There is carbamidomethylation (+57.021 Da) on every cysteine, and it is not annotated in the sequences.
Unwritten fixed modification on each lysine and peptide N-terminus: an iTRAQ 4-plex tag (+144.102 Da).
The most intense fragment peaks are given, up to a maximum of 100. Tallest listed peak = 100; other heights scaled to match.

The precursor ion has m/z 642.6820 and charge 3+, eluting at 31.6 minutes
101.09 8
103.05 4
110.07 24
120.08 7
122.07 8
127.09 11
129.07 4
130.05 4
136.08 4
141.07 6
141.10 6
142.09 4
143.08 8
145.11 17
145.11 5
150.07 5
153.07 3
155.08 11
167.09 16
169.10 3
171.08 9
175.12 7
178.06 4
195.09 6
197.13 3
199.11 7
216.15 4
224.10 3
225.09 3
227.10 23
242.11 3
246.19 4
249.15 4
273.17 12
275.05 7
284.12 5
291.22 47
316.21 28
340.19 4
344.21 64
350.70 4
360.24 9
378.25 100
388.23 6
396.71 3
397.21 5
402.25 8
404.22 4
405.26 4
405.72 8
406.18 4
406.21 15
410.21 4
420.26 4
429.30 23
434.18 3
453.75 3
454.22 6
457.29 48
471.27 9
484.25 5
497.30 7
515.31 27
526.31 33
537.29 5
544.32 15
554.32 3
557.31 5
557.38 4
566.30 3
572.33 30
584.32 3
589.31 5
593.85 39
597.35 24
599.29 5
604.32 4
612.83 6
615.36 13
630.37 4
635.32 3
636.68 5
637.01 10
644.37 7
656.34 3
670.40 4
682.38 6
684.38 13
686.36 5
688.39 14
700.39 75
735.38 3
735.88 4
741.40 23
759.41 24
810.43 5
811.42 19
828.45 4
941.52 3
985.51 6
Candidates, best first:
* AGAISASGPELQGAGHSK 0.99
PTMs: only the fixed ones
Molecular formula: C76[13C]6H136N24[15N]2O27
Precursor error: +1.6 ppm
Share of listed intensity explained: 77%
From protein: Neuroblast differentiation-associated protein AHNAK (AHNAK, Q09666)
Species: Homo sapiens
Precursor neutral mass: 1925.024 Da
Order not shown by the fragments: P9-E10, G13-A14
What each peak is: 110.07 -> Imm-H, 127.09 -> int. GP-CO, 129.07 -> int. GA, 145.11 -> intact tag, 155.08 -> int. GP, 167.09 -> int. GH-CO, 195.09 -> int. GH, 199.11 -> int. PE-CO, 216.15 -> b1, 224.10 -> int. SGP-H2O, 227.10 -> int. PE, 242.11 -> int. SGP, 249.15 -> y3-H2O^2+, 273.17 -> b2, 284.12 -> int. GPE, 291.22 -> y1, 316.21 -> a3, 340.19 -> int. PEL, 344.21 -> b3, 350.70 -> y6^2+, 360.24 -> y2-H2O, 378.25 -> y2, 397.21 -> int. GPEL, 405.72 -> y7-H2O^2+, 406.21 -> y7-NH3^2+, 429.30 -> a4, 457.29 -> b4, 471.27 -> y8^2+, 497.30 -> y3-H2O, 515.31 -> y3, 526.31 -> b5-H2O, 544.32 -> b5, 554.32 -> y4-H2O, 572.33 -> y4, 584.32 -> y10^2+, 597.35 -> b6-H2O, 604.32 -> y11-NH3^2+, 612.83 -> y11^2+, 615.36 -> b6, 636.68 -> prec-H2O^3+, 637.01 -> prec-NH3^3+, 656.34 -> y12^2+, 682.38 -> y6-H2O, 684.38 -> b7-H2O, 700.39 -> y6, 735.38 -> y14^2+, 735.88 -> y14^2+ M+1, 741.40 -> b8-H2O, 759.41 -> b8, 810.43 -> y7-H2O, 811.42 -> y7-NH3, 828.45 -> y7, 941.52 -> y8, 985.51 -> b10

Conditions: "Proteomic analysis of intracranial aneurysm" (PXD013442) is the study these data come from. Species: Homo sapiens. The sample: material: brain vessel tissue; groups in itraq mix: control and three intracranial aneurysm subgroups (pooled). For digestion, trypsin was used. Run on LTQ Orbitrap, fragmented with HCD.